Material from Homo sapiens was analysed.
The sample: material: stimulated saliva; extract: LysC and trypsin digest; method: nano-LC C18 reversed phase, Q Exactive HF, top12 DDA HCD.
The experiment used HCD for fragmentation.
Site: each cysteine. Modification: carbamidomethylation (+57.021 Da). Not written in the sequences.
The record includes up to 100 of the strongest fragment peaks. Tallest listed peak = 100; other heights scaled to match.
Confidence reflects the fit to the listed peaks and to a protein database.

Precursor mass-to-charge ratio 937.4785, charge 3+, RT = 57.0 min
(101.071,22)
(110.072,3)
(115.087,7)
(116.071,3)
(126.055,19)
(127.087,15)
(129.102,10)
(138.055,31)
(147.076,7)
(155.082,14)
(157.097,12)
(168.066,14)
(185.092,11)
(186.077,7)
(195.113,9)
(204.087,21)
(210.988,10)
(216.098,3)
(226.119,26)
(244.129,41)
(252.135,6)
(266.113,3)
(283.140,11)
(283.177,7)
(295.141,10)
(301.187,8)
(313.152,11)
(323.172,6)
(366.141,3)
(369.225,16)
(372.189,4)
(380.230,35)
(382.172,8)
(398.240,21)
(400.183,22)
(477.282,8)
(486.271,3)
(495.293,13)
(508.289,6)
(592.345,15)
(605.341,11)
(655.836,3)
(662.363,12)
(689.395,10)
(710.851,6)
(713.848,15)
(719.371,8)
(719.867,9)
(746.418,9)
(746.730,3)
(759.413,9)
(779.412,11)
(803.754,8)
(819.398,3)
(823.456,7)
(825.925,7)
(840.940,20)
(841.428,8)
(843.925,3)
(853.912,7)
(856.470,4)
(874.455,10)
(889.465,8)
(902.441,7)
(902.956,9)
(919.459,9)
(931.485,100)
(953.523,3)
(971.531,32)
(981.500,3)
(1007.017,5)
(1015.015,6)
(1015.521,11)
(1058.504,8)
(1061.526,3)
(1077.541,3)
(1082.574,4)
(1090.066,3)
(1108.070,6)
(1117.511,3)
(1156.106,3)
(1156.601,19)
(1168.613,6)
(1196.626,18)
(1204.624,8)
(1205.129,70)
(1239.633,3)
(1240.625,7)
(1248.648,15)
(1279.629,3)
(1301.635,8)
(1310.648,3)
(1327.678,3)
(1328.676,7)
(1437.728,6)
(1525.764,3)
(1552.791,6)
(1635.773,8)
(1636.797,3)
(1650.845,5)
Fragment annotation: 301.187 (y3 +PGK), 398.240 (y4 +P), 495.293 (y5 +P), 592.345 (y6 +P), 689.395 (y7 +P), 746.418 (y8 +G), 971.531 (y10 +PQ), 486.271 (y10²⁺), 1328.676 (y14), 1650.845 (y17 +PPQ), 825.925 (y17²⁺), 874.455 (y18²⁺ +P), 902.956 (y19²⁺ +G), 1015.521 (y21²⁺ +PQ), 1108.070 (y23²⁺ +GK), 1156.601 (y24²⁺ +P), 1205.129 (y25²⁺ +P), 1248.648 (y26²⁺ +S), 1061.526 (b22²⁺), 129.102 (y1-H2O), 283.177 (y3-H2O), 380.230 (y4-H2O), 1082.574 (y11-NH3), 1196.626 (y25-NH3²⁺), 1239.633 (y26-H2O²⁺), 1240.625 (b13-NH3), 931.485 (p-H2O³⁺), 252.135 (int(PPG)), 283.140 (int(PQG)), 323.172 (int(PPQ)), 477.282 (int(PPGKP)), 508.289 (int(PGKPQ)), 605.341 (int(PPGKPQ)), 101.071 (imm Q)
Peptide candidates:
#1 SARSPPGKPQGPPPQGGN[+0.9840]QPQGPPPPPGK (unlikely, 30%)
#2 SARSPPGKPQGPPPQ[+0.9840]GGNQPQGPPPPPGK (unlikely, 30%)
#3 SARSPPGKPQGPPPQGGNQ[+0.9840]PQGPPPPPGK (unlikely, 20%)
#4 SARSPPGKPQ[+0.9840]GPPPQGGNQPQGPPPPPGK (unlikely, 10%)
These differ only in where the modification sits.
Protein's organism: Homo sapiens
Precursor neutral mass: 2809.414 Da